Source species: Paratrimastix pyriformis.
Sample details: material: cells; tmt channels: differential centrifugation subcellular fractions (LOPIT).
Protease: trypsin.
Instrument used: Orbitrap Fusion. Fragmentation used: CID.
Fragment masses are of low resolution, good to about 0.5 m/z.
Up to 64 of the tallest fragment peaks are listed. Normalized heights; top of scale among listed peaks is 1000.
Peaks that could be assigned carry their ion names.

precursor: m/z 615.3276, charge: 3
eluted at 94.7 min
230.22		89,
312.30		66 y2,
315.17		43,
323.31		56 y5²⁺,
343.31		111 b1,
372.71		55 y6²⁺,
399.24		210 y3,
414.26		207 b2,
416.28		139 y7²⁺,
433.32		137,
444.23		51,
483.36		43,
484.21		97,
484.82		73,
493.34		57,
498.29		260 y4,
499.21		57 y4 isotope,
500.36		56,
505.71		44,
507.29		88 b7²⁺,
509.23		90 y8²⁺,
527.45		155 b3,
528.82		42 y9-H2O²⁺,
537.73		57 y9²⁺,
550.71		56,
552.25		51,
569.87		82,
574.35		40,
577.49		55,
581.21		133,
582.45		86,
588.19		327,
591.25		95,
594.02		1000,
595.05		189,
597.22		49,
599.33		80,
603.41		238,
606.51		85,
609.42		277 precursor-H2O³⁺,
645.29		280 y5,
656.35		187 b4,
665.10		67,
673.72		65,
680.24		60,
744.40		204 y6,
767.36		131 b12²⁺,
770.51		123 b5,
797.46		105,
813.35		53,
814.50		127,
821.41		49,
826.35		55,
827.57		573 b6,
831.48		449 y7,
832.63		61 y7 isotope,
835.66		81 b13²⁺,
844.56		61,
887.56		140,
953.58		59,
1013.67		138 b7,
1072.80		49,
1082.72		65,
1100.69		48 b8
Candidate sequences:
* (tmt)-LALENGWSVM(ox)VSHR (prob. 99%)
Elemental formula: C78[13C]4H131N22[15N]O23S
Calculated mass: 1842.9613 Da
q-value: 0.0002
Species: Paratrimastix pyriformis
Stretches of unproven order: none